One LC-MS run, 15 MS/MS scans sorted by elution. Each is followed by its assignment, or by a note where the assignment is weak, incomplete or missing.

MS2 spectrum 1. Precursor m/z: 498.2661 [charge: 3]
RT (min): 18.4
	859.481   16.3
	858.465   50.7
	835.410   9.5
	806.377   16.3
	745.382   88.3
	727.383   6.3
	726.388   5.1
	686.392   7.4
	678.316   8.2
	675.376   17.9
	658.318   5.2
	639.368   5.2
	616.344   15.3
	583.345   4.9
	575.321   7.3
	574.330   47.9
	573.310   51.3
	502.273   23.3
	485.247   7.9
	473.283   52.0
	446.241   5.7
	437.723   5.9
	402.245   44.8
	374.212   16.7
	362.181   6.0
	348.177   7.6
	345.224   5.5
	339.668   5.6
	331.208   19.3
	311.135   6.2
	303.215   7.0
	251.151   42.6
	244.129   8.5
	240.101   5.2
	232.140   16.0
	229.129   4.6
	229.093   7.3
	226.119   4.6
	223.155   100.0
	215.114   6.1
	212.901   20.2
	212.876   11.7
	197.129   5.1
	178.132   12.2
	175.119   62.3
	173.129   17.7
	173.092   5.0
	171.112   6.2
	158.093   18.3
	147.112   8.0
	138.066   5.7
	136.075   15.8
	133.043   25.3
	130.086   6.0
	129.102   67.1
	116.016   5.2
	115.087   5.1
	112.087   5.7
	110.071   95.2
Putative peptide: KRYDDQLAQQAR isolated at M+1, probability 0.90
Residues the ladder does not order: K1-D5, Q10-A11
Explained peaks:
R-NH3 immonium: 112.087
Y immonium: 136.075
y1-NH3: 158.093
y1: 175.119
y2-NH3: 229.129
b5(2+): 339.668
y3: 374.212
y4-NH3: 485.247
y4: 502.273
y5: 573.310
b5: 678.316
y6: 686.392
b6: 806.377

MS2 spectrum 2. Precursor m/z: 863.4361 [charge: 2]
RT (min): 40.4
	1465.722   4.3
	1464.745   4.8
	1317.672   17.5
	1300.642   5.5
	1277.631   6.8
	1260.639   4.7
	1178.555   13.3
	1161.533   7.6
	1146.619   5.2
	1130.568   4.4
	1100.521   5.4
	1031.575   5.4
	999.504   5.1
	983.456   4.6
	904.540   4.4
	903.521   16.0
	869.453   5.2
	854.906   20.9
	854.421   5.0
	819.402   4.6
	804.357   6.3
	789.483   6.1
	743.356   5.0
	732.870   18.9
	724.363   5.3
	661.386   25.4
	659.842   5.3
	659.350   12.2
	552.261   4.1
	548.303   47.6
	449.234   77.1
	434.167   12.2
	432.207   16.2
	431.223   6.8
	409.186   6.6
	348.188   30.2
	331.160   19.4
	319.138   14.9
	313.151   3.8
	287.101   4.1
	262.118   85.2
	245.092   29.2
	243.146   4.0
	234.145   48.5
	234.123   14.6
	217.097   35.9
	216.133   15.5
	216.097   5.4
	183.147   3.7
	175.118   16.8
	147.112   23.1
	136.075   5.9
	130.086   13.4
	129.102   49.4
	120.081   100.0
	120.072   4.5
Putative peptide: FNFGNDQNKIVTNSK, probability 0.75
Explained peaks:
F immonium: 120.081
y1-H2O: 129.102
y1-NH3: 130.086
y1: 147.112
internal TN: 216.097
y2-H2O: 216.133
a2: 234.123
y2: 234.145
internal NK: 243.146
b2-NH3: 245.092
b2: 262.118
internal NFG: 319.138
y3-NH3: 331.160
y3: 348.188
b3: 409.186
y4-H2O: 431.223
y4-NH3: 432.207
internal FGND: 434.167
y4: 449.234
y5: 548.303
y6: 661.386
y13-NH3(2+): 724.363
y13(2+): 732.870
y7: 789.483
precursor-H2O(2+): 854.421
precursor-NH3(2+): 854.906
y8: 903.521
y9: 1031.575
y10: 1146.619
b10-NH3: 1161.533
b10: 1178.555
y11: 1260.639
b11: 1277.631
y12-NH3: 1300.642
y12: 1317.672
y13: 1464.745

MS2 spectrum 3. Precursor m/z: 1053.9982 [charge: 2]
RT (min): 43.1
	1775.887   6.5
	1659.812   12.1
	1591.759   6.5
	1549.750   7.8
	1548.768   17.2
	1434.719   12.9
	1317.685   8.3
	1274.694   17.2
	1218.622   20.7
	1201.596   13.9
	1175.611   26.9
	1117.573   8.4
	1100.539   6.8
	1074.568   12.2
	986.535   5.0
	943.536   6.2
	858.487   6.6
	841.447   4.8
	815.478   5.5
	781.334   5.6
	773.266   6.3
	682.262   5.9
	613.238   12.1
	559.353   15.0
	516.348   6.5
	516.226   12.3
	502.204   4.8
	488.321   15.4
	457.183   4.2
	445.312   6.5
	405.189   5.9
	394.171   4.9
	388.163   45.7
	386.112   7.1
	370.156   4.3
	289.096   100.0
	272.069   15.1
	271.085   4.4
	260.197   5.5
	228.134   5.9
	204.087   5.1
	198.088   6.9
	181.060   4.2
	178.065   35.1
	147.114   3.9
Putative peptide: C[Carbamidomethyl]QVQNC[Carbamidomethyl]VTMQNNAAGK[Carbamyl]LK, probability 0.85
Residues the ladder does not order: C1-Q2, N5-C6, N11-A13, G15-K16
Explained peaks:
y1: 147.114
internal QV: 228.134
y2: 260.197
b2-H2O: 271.085
b2-NH3: 272.069
b2: 289.096
b3-H2O: 370.156
b3: 388.163
y4: 488.321
internal VQNC[Carbamidomethyl]: 502.204
b4: 516.226
y5: 559.353
b5-NH3: 613.238
b6-NH3: 773.266
y8-NH3: 841.447
y8: 858.487
y9: 986.535
y10-NH3: 1100.539
y10: 1117.573
y11-NH3: 1201.596
y11: 1218.622
y12: 1317.685
y14: 1591.759

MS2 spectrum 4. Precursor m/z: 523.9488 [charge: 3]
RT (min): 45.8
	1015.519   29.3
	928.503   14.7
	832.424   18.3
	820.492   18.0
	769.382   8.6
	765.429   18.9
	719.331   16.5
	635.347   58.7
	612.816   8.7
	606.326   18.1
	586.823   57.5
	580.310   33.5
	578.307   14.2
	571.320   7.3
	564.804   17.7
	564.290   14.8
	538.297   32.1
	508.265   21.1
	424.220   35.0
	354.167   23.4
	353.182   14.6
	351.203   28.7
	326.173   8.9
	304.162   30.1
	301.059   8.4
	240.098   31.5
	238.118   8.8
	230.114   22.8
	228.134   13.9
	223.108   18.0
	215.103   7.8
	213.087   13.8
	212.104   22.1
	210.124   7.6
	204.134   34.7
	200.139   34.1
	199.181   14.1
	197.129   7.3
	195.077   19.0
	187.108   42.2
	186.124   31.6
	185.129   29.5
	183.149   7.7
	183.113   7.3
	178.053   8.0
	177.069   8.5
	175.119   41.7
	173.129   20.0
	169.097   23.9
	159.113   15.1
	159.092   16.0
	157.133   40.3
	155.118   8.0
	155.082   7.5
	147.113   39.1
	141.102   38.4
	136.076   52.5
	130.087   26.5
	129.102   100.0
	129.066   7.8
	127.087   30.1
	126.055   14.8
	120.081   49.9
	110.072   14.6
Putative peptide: QEIALSYK[Carbamidomethyl]TQFGK, probability 0.90
Residues the ladder does not order: Q1-A4, T9-Q10
Explained peaks:
F immonium: 120.081
y1-H2O: 129.102
y1-NH3: 130.087
Y immonium: 136.076
y1: 147.113
y2-H2O: 186.124
y2-NH3: 187.108
y2: 204.134
a2: 230.114
b2-H2O: 240.098
y3: 351.203
b3-H2O: 353.182
b3-NH3: 354.167
b4-H2O: 424.220
y8(2+): 508.265
b5-NH3: 538.297
y9(2+): 564.804
y5: 580.310
y6: 765.429
y7: 928.503
y8: 1015.519

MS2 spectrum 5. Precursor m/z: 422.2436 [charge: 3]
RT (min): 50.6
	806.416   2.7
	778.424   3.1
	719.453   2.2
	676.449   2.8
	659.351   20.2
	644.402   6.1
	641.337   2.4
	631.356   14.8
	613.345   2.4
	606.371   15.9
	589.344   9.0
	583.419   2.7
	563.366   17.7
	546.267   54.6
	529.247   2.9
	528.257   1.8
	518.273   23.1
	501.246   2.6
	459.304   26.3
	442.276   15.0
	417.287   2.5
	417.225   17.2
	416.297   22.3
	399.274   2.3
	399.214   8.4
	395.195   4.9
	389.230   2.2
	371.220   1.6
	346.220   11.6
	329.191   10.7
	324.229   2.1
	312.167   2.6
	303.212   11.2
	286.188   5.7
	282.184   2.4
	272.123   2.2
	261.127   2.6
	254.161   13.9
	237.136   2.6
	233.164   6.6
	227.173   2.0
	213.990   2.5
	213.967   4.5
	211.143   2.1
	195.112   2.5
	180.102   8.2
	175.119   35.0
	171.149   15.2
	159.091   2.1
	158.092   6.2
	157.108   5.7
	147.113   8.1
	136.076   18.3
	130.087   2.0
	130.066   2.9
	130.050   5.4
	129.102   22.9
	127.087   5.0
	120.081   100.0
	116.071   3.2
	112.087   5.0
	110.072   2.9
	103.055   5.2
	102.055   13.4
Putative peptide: RPYELFLK[Carbamyl]R, probability 0.90
Residues the ladder does not order: R1-P2
Explained peaks:
E immonium: 102.055
R-NH3 immonium: 112.087
F immonium: 120.081
Y immonium: 136.076
y1-H2O: 157.108
y1-NH3: 158.092
y1: 175.119
b2-NH3: 237.136
b2: 254.161
y2-NH3: 329.191
y2: 346.220
a3: 389.230
b3-H2O: 399.214
b3: 417.225
y3-NH3: 442.276
y3: 459.304
a4: 518.273
b4-H2O: 528.257
b4: 546.267
y4-NH3: 589.344
y4: 606.371
a5: 631.356
b5-H2O: 641.337
b5: 659.351
y5: 719.453
a6: 778.424
b6: 806.416

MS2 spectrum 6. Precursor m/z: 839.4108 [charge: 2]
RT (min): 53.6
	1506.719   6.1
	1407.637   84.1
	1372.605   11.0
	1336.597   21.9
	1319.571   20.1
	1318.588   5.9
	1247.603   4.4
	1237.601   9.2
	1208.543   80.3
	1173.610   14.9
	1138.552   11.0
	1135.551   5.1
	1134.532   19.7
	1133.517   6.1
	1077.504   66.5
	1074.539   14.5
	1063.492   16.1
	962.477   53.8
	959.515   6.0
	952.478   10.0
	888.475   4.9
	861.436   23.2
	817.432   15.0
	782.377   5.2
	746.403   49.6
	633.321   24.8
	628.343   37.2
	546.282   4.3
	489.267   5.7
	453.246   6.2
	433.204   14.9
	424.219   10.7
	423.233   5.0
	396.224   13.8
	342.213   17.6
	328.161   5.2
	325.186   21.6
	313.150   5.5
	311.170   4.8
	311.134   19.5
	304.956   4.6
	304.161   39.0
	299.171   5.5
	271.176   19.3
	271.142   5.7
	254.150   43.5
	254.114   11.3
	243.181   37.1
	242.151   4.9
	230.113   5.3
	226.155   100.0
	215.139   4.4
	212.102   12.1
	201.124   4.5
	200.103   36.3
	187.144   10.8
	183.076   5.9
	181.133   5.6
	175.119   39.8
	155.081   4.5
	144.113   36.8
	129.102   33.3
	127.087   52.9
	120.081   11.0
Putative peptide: K[Carbamyl]VAQMDTDLSIEER, probability 0.45 / [Carbamyl]-KVAQMDTDLSIEER, probability 0.45
The fragments leave the site open.
Explained peaks (top candidate):
a1: 144.113
y1: 175.119
internal AQ: 200.103
internal LS: 201.124
a2: 243.181
b2-NH3: 254.150
b2: 271.176
internal VAQ: 299.171
y2: 304.161
b3-NH3: 325.186
b3: 342.213
y3: 433.204
b4-NH3: 453.246
y4: 546.282
y5: 633.321
y6: 746.403
y7: 861.436
y8: 962.477
y9: 1077.504
y10: 1208.543
y11-H2O: 1318.588
y11-NH3: 1319.571
y11: 1336.597
y12: 1407.637
y13: 1506.719

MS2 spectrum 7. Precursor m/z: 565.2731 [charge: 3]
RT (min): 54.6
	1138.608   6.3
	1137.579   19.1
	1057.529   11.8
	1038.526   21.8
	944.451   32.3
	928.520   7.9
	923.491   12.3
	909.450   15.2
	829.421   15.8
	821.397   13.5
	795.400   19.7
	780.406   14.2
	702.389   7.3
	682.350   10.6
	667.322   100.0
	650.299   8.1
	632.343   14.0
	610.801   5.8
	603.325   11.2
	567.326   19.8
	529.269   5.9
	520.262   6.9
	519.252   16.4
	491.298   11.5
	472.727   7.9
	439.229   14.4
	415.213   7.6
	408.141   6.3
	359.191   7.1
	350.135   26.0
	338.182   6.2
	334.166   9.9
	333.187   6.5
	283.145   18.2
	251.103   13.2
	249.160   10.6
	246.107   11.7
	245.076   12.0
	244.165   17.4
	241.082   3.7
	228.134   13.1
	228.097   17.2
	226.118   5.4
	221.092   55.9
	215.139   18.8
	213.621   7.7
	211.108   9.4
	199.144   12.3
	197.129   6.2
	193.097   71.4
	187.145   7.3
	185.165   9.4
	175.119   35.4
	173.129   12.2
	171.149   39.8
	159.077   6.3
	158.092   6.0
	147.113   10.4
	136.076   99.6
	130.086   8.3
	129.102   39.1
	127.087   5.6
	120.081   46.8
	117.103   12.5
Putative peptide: VQEDYLDFDKTYR isolated at M+2, probability 0.99
Residues the ladder does not order: V1-Q2, E3-D4
Explained peaks:
F immonium: 120.081
Y immonium: 136.076
y1-NH3: 158.092
y1: 175.119
b2-NH3: 211.108
b2: 228.134
y2: 338.182
internal EDY: 408.141
y6(2+): 415.213
y3: 439.229
y7(2+): 472.727
y8-H2O(2+): 520.262
y8(2+): 529.269
y4: 567.326
y9(2+): 610.801
y5: 682.350
y6: 829.421
y7: 944.451
y8: 1057.529

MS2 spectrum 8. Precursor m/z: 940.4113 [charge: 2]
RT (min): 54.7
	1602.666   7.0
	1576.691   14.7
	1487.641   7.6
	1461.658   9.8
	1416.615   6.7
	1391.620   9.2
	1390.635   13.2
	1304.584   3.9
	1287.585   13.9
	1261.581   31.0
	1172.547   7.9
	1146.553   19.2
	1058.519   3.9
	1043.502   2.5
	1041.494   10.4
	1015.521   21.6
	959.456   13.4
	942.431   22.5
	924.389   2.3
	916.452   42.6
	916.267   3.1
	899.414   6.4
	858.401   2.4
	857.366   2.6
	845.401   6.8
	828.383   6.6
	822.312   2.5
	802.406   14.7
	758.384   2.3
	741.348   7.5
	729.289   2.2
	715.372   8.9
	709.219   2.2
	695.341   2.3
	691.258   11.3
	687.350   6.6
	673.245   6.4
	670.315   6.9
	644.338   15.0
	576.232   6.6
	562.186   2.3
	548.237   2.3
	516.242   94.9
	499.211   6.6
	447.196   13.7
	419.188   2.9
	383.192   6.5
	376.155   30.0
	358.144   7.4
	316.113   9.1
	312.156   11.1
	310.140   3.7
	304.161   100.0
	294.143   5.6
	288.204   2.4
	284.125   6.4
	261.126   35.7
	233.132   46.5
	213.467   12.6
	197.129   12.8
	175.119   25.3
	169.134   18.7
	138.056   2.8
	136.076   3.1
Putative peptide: M[Oxidation]LDAEDMVNSAK[Carbamyl]PDER, probability 0.50
Explained peaks:
y1: 175.119
b2-CH4SO: 197.129
a2: 233.132
b2: 261.126
y2: 304.161
b3-CH4SO: 312.156
internal DAE: 316.113
b3-H2O: 358.144
b3: 376.155
b4-CH4SO: 383.192
y3: 419.188
b4: 447.196
y4-NH3: 499.211
y4: 516.242
a5: 548.237
b5: 576.232
y5-NH3: 670.315
b6-H2O: 673.245
y5: 687.350
b6: 691.258
y6-NH3: 741.348
y6: 758.384
b7: 822.312
y7-NH3: 828.383
y7: 845.401
b8-CH4SO: 857.366
y8-NH3: 942.431
y8: 959.456
y9-NH3: 1041.494
y9: 1058.519
y10-NH3: 1172.547
y11-NH3: 1287.585
y11: 1304.584
y12-NH3: 1416.615
b13: 1461.658
y13-NH3: 1487.641
b14: 1576.691
y14-NH3: 1602.666

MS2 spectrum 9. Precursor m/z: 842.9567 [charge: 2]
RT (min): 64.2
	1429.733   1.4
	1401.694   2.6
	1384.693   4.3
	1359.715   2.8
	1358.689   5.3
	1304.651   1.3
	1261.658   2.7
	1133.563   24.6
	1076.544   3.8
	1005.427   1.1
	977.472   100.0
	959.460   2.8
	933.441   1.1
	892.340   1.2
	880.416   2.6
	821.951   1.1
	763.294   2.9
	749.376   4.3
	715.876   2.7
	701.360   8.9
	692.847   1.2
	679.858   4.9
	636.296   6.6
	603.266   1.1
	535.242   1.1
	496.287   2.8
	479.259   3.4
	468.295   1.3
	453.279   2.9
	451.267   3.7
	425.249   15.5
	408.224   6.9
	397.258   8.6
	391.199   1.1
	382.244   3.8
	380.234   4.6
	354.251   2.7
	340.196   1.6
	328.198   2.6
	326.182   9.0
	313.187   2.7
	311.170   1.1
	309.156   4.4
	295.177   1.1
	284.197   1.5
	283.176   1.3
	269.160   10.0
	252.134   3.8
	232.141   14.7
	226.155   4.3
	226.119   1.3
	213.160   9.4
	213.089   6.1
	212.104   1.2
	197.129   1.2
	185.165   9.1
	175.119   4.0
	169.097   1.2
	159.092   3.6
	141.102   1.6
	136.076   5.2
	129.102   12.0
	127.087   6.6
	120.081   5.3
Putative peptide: LVAPK[Carbamyl]GVPMITTSDGR, probability 0.90
Residues the ladder does not order: L1-V2, T12-D14
Explained peaks:
internal AP-CO: 141.102
internal AP: 169.097
y1: 175.119
a2: 185.165
internal VP: 197.129
b2: 213.160
y2: 232.141
internal PK[Carbamyl]: 269.160
b3: 284.197
internal PK[Carbamyl]G: 326.182
internal K[Carbamyl]GV: 328.198
internal APK[Carbamyl]: 340.196
internal PK[Carbamyl]GV: 425.249
y5: 535.242
y6: 636.296
y13-NH3(2+): 692.847
y13(2+): 701.360
y7: 749.376
y8: 880.416
y9-H2O: 959.460
y9: 977.472
y10: 1076.544
y11: 1133.563
y12: 1304.651
y13-NH3: 1384.693
y13: 1401.694

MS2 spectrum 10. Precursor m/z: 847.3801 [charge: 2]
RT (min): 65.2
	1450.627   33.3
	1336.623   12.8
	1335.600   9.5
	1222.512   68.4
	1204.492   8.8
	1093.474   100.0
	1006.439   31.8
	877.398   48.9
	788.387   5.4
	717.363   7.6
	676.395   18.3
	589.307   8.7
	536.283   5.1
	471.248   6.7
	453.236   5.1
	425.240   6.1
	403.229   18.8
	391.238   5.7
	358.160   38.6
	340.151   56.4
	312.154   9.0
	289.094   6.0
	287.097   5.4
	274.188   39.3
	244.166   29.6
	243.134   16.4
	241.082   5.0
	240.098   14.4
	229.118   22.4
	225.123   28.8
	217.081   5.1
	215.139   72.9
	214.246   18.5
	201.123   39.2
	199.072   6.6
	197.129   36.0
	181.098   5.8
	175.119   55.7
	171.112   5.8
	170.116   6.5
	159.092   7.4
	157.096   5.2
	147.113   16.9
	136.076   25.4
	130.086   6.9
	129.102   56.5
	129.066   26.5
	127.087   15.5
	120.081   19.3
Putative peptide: EIDLESEC[Carbamidomethyl]QWEVR isolated at M+1, probability 0.99
Residues the ladder does not order: E1-I2
Explained peaks:
W immonium: 159.092
y1: 175.119
internal ES-H2O: 199.072
internal ID-CO: 201.123
a2: 215.139
internal ES: 217.081
b2-H2O: 225.123
internal ID: 229.118
b2: 243.134
y2: 274.188
internal C[Carbamidomethyl]Q: 289.094
b3-H2O: 340.151
b3: 358.160
y3: 403.229
b4-H2O: 453.236
b4: 471.248
y4: 589.307
y5: 717.363
y6: 877.398
y7: 1006.439
y8: 1093.474
y9-H2O: 1204.492
y9: 1222.512
y10: 1335.600
y11: 1450.627

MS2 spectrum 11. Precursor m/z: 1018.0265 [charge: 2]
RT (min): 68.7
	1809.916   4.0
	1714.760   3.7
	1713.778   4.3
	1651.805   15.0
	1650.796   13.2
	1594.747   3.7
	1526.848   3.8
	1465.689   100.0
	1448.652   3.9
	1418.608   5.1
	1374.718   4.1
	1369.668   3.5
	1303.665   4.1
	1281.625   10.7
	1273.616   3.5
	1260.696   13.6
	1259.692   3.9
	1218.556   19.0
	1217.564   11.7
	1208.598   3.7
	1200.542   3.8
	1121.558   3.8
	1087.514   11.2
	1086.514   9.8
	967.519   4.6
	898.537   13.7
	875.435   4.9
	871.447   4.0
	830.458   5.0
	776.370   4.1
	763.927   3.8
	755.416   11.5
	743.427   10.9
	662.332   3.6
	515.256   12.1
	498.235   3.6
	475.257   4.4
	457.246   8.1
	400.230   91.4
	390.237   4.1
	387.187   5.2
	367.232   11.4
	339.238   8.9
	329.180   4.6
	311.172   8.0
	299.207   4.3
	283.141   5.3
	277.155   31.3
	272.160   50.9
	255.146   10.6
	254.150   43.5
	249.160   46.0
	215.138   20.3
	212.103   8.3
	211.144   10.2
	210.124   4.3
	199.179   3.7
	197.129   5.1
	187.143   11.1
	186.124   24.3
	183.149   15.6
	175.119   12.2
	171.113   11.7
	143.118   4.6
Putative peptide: GLTIGKPC[Carbamidomethyl]SFVVNFN[Deamidated]GAPR, probability 0.99
Residues the ladder does not order: G1-L2, G5-K6, P7-C8, F10-V11, G16-P18
Explained peaks:
a2: 143.118
b2: 171.113
y1: 175.119
internal GK: 186.124
internal LT-CO: 187.143
internal LT-H2O: 197.129
internal LT: 215.138
b3-H2O: 254.150
y2-NH3: 255.146
b3: 272.160
internal IGK: 299.207
b4-H2O: 367.232
y4: 400.230
y5-NH3: 498.235
y5: 515.256
y6: 662.332
y7: 776.370
y8: 875.435
y10: 1121.558
y11: 1208.598
b12: 1259.692
y13-NH3: 1448.652
y13: 1465.689
y15: 1650.796
y15 13C: 1651.805

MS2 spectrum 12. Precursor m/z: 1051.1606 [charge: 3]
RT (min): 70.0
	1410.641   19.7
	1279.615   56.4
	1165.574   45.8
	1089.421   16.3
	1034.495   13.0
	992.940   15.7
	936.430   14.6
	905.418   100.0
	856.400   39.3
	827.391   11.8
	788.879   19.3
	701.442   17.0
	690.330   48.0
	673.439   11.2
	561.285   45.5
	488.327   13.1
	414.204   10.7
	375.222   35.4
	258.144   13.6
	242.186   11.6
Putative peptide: KLFVGGVKDGDTEDDYMNLFSQEGEVEK isolated at M+2, probability 0.90
Residues the ladder does not order: K1-L2, F3-V4, G5-V7, K8-D15, L19-F20, S21-Q22, G24-E25, V26-K28
Explained peaks:
b2: 242.186
y2-H2O: 258.144
y3: 375.222
b4: 488.327
y5: 561.285
a7: 673.439
y6: 690.330
b7: 701.442
b15(2+): 788.879
y8: 905.418
b18(2+): 992.940
y9-H2O: 1034.495
y10: 1165.574
y11: 1279.615
y12: 1410.641

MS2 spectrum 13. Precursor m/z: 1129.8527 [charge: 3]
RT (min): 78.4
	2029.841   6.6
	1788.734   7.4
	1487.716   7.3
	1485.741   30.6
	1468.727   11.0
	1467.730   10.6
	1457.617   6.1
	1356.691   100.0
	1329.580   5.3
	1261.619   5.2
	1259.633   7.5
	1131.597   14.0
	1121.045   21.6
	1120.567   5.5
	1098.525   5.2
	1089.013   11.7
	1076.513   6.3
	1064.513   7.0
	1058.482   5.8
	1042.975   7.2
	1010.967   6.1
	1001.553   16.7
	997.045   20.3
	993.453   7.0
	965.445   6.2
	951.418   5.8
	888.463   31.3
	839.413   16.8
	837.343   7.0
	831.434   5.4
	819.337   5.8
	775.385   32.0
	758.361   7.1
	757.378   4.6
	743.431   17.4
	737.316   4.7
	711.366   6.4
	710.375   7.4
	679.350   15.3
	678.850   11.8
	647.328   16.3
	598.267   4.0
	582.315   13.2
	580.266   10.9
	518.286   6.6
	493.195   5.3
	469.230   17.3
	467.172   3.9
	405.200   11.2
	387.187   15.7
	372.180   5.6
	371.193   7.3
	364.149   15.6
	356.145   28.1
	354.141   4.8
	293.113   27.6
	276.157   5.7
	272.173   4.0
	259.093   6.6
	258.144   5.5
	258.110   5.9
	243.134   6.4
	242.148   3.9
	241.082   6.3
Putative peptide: AEYETQDAEKYEDTNIEPEELIQEIEEK isolated at M+2, probability 0.95
Residues the ladder does not order: A1-Y3, T5-D7, A8-E12, D13-I16, E27-K28
Explained peaks:
internal EE-H2O: 241.082
internal IQ: 242.148
internal IE: 243.134
internal QE: 258.110
y2-H2O: 258.144
internal EE: 259.093
y2: 276.157
internal EY: 293.113
internal EPE: 356.145
b3: 364.149
internal IQE: 371.193
internal EEL: 372.180
y3-H2O: 387.187
y3: 405.200
internal IEPE: 469.230
b4: 493.195
y4: 518.286
internal PEELI: 582.315
y5: 647.328
y11(2+): 678.850
y11(2+) 13C: 679.350
internal PEELIQ: 710.375
y6-H2O: 757.378
y6-NH3: 758.361
y6: 775.385
b7: 837.343
y7: 888.463
y8: 1001.553
y10: 1259.633
y11: 1356.691
b12: 1457.617
y12-H2O: 1467.730
y12-NH3: 1468.727
y12: 1485.741
b17: 2029.841

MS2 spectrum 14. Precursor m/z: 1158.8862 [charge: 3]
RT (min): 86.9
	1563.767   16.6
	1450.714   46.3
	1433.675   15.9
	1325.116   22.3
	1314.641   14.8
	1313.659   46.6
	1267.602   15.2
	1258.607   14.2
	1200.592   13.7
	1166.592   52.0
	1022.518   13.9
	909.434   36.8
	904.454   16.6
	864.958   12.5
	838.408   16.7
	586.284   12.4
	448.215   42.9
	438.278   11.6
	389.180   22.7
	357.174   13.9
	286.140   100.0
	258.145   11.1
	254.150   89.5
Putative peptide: DGLLQDAIDANTLYM[Oxidation]MEIHFGSLAFKDSEGR isolated at M+1, probability 0.35 / DGLLQDAIDANTLYMM[Oxidation]EIHFGSLAFKDSEGR isolated at M+1, probability 0.30 / DGLLQDAIDAN[Deamidated]TLYM[Oxidation]MEIHFGSLAFKDSEGR, probability 0.20
Explained peaks (top candidate):
a3: 258.145
b3: 286.140
y4: 448.215
y7: 838.408
y8: 909.434
y9: 1022.518
y11: 1166.592
y22-NH3(2+): 1258.607
y12: 1313.659
y13-NH3: 1433.675
y13: 1450.714
y14: 1563.767

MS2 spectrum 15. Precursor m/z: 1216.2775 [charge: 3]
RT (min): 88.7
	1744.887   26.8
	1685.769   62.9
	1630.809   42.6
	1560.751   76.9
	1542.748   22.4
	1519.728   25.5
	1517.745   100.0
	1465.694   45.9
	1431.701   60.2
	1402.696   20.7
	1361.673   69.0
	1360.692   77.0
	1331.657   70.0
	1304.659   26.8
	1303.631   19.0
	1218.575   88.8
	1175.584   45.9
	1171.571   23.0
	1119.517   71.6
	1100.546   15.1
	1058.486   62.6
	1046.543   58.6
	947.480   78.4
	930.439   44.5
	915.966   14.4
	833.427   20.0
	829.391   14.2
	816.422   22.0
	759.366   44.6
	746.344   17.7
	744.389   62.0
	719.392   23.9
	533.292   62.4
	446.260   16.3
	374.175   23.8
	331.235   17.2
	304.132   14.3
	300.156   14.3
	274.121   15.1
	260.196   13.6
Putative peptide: LMEYPRDVDVIADLLNNIEAGQEVNNSVSDLAK isolated at M+2, probability 0.90
Residues the ladder does not order: L1-E3, Y4-D9, L15-I18, S27-V28, L31-K33
Explained peaks:
internal IAD: 300.156
y3: 331.235
b3: 374.175
y4: 446.260
y5: 533.292
y7: 719.392
b13(2+): 759.366
y8-NH3: 816.422
y8: 833.427
y9-NH3: 930.439
y9: 947.480
y10: 1046.543
b9: 1119.517
b21(2+): 1171.571
y11: 1175.584
b10: 1218.575
y12: 1303.631
b11: 1331.657
y13: 1360.692
y26-H2O(2+): 1361.673
b12: 1402.696
y14: 1431.701
b13: 1517.745
y15-H2O: 1542.748
y15: 1560.751
b14: 1630.809

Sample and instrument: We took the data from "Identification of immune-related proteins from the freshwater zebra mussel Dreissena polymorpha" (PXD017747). Sampled organism(s): Dreissena polymorpha. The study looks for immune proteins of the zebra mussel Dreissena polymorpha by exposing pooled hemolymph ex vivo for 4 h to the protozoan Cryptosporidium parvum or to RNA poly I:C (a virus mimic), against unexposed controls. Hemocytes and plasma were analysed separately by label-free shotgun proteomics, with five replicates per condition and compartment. Enzyme: trypsin. Instrument = Q Exactive HF.